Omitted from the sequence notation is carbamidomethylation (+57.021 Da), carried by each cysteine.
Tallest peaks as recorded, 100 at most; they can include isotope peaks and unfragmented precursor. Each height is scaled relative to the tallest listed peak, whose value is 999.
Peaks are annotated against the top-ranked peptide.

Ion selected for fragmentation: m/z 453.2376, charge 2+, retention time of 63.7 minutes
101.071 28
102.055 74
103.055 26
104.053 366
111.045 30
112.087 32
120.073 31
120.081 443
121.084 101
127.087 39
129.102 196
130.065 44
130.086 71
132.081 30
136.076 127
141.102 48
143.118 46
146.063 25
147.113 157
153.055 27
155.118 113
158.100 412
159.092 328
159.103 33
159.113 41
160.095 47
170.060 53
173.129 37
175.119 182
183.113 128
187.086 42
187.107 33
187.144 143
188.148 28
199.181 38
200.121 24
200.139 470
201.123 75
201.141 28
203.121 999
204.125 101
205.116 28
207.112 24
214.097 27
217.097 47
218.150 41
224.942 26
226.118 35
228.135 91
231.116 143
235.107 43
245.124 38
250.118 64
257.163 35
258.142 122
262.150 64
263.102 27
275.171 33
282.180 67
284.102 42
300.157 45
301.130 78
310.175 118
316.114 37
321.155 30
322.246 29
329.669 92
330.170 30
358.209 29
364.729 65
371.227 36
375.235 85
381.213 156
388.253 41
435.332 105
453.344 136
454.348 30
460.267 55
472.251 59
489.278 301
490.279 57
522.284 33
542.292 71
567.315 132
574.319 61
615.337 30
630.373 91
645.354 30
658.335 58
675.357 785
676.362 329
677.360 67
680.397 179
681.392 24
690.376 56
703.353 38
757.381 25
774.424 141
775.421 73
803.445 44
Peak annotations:
y1	175.119
y2	262.150
y3	375.235
y4	489.278
y5	675.357
y6	774.424
b2	231.116
y2-NH3	245.124
y3-NH3	358.209
y4-NH3	472.251
y5-NH3	658.335
y5-NH3^2+	329.669
a2	203.121
imm M	104.053
imm R-NH3	112.087
imm W	159.092
imm W iso1	160.095
a2 iso1	204.125
y5-NH3^2+ iso1	330.170
y4 iso1	490.279
y5 iso1	676.362
y5 iso2	677.360
y6 iso1	775.421
Best candidate: MVWNLSR
Confidence: very strong
Competing matches: n/a
Explained intensity: 43%
Bonds covered: 6 of 6
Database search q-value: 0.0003
Protein match: Dynein-1-beta heavy chain, flagellar inner arm I1 complex (DHC10, Q9MBF8)
Location: 329-335
Measured neutral mass: 904.461 Da
Residues the ladder does not order: none

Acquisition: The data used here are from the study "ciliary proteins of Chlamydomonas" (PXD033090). Taxon: Chlamydomonas reinhardtii. Proteolytic enzyme: trypsin. Fragmentation was carried out by HCD, with Q Exactive HF as the instrument.